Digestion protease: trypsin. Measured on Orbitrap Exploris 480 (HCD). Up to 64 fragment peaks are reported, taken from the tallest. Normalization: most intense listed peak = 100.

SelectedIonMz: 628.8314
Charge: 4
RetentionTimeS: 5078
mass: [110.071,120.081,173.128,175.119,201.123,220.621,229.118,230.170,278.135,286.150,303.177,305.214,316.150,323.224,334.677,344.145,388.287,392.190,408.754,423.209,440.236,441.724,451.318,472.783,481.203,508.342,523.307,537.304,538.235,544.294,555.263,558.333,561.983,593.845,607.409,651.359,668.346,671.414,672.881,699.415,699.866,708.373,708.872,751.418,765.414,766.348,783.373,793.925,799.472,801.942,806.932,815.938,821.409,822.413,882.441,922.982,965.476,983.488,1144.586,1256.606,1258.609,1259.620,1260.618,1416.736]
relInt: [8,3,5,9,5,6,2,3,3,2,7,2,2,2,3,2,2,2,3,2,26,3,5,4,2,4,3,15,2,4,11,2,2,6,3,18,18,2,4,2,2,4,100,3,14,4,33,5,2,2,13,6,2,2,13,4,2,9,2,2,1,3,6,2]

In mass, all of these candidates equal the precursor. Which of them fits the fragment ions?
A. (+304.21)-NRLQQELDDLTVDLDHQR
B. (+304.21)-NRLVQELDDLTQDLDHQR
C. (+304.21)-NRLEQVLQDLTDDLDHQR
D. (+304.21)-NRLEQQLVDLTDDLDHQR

A ((+304.21)-NRLQQELDDLTVDLDHQR). Number of matched b and y ions: 23 for A, 11 for B, 11 for C and 13 for D.

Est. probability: 99%
Peak assignments:
- imm(H), 110.071
- TV-CO internal, 173.128
- y1+, 175.119
- TV internal, 201.123
- y3++, 220.621
- LD internal, 229.118
- y4++, 278.135
- y2-NH3+, 286.150
- y2+, 303.177
- tag ion, 305.214
- TVD internal, 316.150
- y5++, 334.677
- LDD internal, 344.145
- y6++, 392.190
- b4++, 408.754
- y3-NH3+, 423.209
- y3+, 440.236
- y7++, 441.724
- b5++, 472.783
- DLDH internal, 481.203
- b6++, 537.304
- y4-NH3+, 538.235
- y4+, 555.263
- b2-NH3+, 558.333
- b7++, 593.845
- b8++, 651.359
- y5+, 668.346
- b3-NH3+, 671.414
- b9-H2O++, 699.866
- b9++, 708.872
- b10++, 765.414
- y6-NH3+, 766.348
- y6+, 783.373
- b4-NH3+, 799.472
- b11-H2O++, 806.932
- b11++, 815.938
- y7+, 882.441
- b13++, 922.982
- y8-H2O+, 965.476
- y8+, 983.488
- b9+, 1416.736